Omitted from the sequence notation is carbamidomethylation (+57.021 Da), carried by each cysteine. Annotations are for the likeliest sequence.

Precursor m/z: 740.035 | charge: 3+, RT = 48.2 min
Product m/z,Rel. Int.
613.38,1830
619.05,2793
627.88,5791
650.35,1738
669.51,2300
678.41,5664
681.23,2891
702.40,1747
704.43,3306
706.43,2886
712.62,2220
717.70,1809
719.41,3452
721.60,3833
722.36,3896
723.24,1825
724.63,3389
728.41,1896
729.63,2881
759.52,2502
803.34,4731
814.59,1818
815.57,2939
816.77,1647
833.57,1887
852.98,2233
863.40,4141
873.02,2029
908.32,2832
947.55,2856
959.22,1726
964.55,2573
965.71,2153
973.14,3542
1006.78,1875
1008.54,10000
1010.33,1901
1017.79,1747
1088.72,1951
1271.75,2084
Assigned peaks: y12++ = 627.88, y13++ = 678.41, y15++ = 803.34, b8 = 863.40, y9 = 947.55, y12-H2O++ = 619.05, b9 = 964.55, y16++ = 852.98, b12 = 1271.75, b6 = 613.38, y18++ = 959.22
Proposed peptides:
1) EGDVIVSYTPPLPTEDAGTTR	90%
Modifications: none
Matched intensity: 32%
Bonds covered: 6 of 20
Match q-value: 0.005
From protein: Uncharacterized protein (Tb11.01.6620, Q381T7)
Measured neutral mass: 2217.083 Da
Residues the ladder does not order: E1-D3, V4-I5, S7-Y8, P10-L12, P13-R21

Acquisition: Sample origin: Trypanosoma brucei brucei TREU927. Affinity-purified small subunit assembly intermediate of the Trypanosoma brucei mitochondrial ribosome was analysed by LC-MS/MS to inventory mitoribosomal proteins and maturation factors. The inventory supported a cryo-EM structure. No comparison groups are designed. Sample details: strain: TREU927; material: affinity-purified mitoribosomal small subunit assembly intermediate. Protease for the digest: trypsin. Recorded on LTQ Orbitrap Elite. Fragment tolerance: 0.5 m/z.